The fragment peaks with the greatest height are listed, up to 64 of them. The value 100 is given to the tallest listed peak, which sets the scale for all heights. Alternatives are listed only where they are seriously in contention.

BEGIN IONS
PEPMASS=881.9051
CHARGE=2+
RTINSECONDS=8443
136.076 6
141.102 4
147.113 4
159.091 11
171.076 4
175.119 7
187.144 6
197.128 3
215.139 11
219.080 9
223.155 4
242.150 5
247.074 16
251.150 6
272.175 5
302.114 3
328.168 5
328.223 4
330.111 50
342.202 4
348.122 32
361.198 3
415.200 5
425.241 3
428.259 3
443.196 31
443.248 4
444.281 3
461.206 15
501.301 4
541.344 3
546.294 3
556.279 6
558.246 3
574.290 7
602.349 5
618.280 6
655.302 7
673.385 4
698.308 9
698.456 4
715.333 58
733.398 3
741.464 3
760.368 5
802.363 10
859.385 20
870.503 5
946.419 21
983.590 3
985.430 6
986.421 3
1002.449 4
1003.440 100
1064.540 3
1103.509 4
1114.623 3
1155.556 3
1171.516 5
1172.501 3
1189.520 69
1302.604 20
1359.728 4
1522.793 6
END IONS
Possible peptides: {"DMTLLWGSGSPPC[Carbamidomethyl]WR": "99%"}
Molecular formula: C78H115N21O22S2
Precursor error: -0.6 ppm
Explained intensity: 80%
Bond coverage: 12 of 14
Protein match: Glutathione S-transferase rho (LOC115579343, A0A671U273)
Residues: 75-89
Neutral mass: 1761.796 Da
Order not fixed by the main ion series: D1-M2, P12-C13
Annotation:
1003.440	y9
1189.520	y10
715.333	y5
330.111	b3-H2O
348.122	b3
443.196	b4-H2O
946.419	y8
859.385	y7
1302.604	y11
247.074	b2
461.206	b4
159.091	imm(W)
215.139	int(TL)
802.363	y6
219.080	a2
698.308	y5-NH3
175.119	y1
574.290	b5
187.144	int(TL-CO)
618.280	y4
985.430	y9-H2O
556.279	b5-H2O
760.368	b6
1171.516	y10-H2O
328.223	int(TLL)
361.198	y2
986.421	y9-NH3
197.128	int(TL-H2O)
1172.501	y10-NH3
546.294	a5

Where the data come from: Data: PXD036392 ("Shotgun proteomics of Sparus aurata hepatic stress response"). This one is from Sparus aurata. Conditions of this sample: material: liver; trial: overcrowding; time: 54 days. Cleavage enzyme: trypsin. Source instrument: Q Exactive.